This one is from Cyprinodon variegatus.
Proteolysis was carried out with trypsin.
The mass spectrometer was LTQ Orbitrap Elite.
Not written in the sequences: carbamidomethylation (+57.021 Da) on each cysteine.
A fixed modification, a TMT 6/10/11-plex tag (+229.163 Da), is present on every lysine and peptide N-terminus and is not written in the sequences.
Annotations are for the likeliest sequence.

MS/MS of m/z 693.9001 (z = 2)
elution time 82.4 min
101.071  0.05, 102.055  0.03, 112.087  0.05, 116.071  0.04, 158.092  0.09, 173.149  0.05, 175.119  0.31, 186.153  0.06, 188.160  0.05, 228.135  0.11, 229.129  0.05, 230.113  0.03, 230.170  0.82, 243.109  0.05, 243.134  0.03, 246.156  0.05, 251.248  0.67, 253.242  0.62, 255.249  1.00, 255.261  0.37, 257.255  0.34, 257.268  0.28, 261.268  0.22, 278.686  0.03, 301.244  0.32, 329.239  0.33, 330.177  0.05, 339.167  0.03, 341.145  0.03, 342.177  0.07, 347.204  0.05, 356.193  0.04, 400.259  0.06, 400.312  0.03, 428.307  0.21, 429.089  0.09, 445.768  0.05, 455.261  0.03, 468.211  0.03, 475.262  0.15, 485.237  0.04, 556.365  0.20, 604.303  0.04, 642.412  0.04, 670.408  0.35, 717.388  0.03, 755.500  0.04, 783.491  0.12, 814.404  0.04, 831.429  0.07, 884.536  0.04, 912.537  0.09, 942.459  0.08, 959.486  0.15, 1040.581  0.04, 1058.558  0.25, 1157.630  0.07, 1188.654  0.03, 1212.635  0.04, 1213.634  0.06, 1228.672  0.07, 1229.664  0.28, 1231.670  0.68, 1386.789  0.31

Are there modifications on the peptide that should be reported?
None.

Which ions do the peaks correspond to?
175.12 y1
246.16 y2
347.20 y3
475.26 y4
604.30 y5
717.39 y6
831.43 y7
959.49 y8
1058.56 y9
329.24 b1
428.31 b2
556.37 b3
670.41 b4
783.49 b5
912.54 b6
158.09 y1-17
229.13 y2-17
330.18 y3-17
814.40 y7-17
942.46 y8-17
301.24 a1
400.31 a2
642.41 a4
755.50 a5
884.54 a6
1386.79 p
342.18 internal-VQN
356.19 internal-QNL
455.26 internal-VQNL
485.24 internal-QNLE
101.07 imm(Q)
102.06 imm(E)
112.09 imm(R-17)
230.17 tag ion

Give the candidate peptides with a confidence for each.
VVQNLEQTAR (99%)

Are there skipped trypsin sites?
No, none.

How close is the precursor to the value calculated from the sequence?
With a calculated m/z of 693.8988, the error comes to +1.9 ppm.